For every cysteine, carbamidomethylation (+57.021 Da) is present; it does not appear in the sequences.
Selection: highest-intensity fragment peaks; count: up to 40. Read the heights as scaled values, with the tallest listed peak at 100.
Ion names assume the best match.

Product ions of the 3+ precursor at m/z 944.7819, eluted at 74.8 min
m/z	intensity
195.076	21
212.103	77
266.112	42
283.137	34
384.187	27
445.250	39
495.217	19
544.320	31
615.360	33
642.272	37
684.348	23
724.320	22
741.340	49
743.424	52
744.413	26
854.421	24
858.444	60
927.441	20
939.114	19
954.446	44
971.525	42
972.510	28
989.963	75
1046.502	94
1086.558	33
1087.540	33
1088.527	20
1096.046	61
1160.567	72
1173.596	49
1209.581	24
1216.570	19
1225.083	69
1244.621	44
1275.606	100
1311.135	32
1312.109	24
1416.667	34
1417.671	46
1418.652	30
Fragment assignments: 195.08 = b2-17 | 212.10 = b2 | 266.11 = b3-17 | 283.14 = b3 | 384.19 = b4 | 445.25 = y4 | 495.22 = b5-18 | 544.32 = y5 | 615.36 = y6 | 642.27 = b6 | 724.32 = b7-17 | 741.34 = b7 | 743.42 = y7 | 854.42 = b8 | 858.44 = y8 | 939.11 = prec-17(3+) | 954.45 = y18(2+) | 971.53 = y9 | 989.96 = y19(2+) | 1046.50 = y20(2+) | 1086.56 = y10 | 1087.54 = y21-17(2+) | 1096.05 = y21(2+) | 1160.57 = y22(2+) | 1173.60 = y11 | 1216.57 = y23-17(2+) | 1225.08 = y23(2+) | 1244.62 = y12 | 1275.61 = y24(2+) | 1311.14 = y25(2+) | 1416.67 = prec(2+)
Putative IDs:
1. NPATEEVIANVQQGDASDIDQAVQAAR plus a sodium ion in place of a proton (+21.982 Da), site not determined (confidence 90%)
Protein: Aldehyde dehydrogenase domain-containing protein (A0A7M7Q608)
Residues: 53-79

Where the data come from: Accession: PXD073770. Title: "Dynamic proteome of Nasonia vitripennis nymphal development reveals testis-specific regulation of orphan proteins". Taxon: Nasonia vitripennis. For digestion, trypsin was used. Spectra were acquired on Q Exactive HF.